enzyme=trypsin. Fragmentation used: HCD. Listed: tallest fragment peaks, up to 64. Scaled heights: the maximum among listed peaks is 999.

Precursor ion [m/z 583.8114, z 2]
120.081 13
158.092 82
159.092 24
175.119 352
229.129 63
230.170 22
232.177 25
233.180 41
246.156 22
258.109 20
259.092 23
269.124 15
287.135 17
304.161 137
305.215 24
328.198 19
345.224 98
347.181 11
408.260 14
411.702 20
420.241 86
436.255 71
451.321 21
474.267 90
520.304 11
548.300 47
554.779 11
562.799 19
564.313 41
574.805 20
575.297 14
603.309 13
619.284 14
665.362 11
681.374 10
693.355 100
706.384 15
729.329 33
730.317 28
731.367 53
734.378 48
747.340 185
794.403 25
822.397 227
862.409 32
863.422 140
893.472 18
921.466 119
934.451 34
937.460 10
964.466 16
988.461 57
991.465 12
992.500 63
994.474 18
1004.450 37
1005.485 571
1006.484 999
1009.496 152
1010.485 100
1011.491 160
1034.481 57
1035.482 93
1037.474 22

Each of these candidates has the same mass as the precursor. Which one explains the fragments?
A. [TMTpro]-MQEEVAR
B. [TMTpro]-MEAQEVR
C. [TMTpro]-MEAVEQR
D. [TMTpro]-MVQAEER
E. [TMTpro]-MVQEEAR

Answer A: [TMTpro]-MQEEVAR. b and y ions that find a matching peak: 12 for A, 4 for B, 4 for C, 5 for D and 6 for E.

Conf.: almost certain
Assignments: y(1) at 175.119 | b(4) at 822.397 | b(5) at 921.466 | b(3) at 693.355 | y(3) at 345.224 | y(4) at 474.267 | y(1)-NH3 at 158.092 | b(1) at 436.255 | b(6) at 992.500 | y(2)-NH3 at 229.129 | y(6) at 731.367 | b(2) at 564.313 | a(4) at 794.403 | whole tag at 305.215 | y(2) at 246.156 | prec-H2O++ at 574.805 | y(3)-NH3 at 328.198 | a(5) at 893.472 | a(1) at 408.260 | prec-NH3++ at 575.297 | y(5) at 603.309 | a(3) at 665.362